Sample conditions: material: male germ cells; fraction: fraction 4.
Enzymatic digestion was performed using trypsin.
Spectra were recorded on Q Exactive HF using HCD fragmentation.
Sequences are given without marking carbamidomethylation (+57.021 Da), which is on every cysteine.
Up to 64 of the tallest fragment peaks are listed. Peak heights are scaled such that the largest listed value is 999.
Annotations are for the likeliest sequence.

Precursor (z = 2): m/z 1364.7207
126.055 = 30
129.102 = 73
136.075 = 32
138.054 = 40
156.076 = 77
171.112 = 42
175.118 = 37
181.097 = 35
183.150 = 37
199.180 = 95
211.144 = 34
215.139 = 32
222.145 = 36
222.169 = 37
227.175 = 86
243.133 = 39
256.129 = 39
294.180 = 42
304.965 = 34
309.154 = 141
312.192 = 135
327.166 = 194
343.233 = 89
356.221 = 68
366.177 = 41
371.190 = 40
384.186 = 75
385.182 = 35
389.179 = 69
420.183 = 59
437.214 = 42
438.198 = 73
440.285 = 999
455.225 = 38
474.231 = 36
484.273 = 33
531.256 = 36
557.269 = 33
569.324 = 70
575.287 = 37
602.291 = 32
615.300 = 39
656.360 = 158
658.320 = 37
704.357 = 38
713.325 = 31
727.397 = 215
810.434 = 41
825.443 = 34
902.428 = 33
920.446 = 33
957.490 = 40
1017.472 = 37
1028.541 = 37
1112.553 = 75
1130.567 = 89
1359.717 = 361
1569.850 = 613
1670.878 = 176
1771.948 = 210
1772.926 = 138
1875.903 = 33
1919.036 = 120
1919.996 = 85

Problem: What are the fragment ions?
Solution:
343.233: y3 +PVK
440.285: y4 +P
569.324: y5 +E
656.360: y6 +S
727.397: y7 +A
1359.717: y13
1569.850: y15 +PL
1670.878: y16 +T
1771.948: y17 +T
1919.036: y18 +F
227.175: b2 +LL
356.221: b3 +E
484.273: b5 +AG
810.434: b8 +PTQ
957.490: b9 +F
129.102: y1-H2O
199.180: a2
171.112: int VA
183.150: int PL-CO
211.144: int PL
215.139: int LE-CO
243.133: int LE
256.129: int GPT
294.180: int PPV
309.154: int PTQ-H2O
312.192: int TPL
327.166: int PTQ
371.190: int LEAG
384.186: int GPTQ
474.231: int PTQF

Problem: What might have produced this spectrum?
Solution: LLEAGPTQFTTPLPSFTTVASEPPVK
Chance of being right: 0.99

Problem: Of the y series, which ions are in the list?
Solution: y3, y4, y5, y6, y7, y13, y15, y16, y17 and y18.

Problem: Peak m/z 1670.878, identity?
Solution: m/z 1670.878 is identified as y16, representing the last 16 residues (TPLPSFTTVASEPPVK), charge 1+.

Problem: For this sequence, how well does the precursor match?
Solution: Theory gives m/z 1364.7258; the error is then -3.8 ppm.

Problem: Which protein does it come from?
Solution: Bromodomain-containing protein 8 (Brd8, Q8R3B7), residues 343 to 368.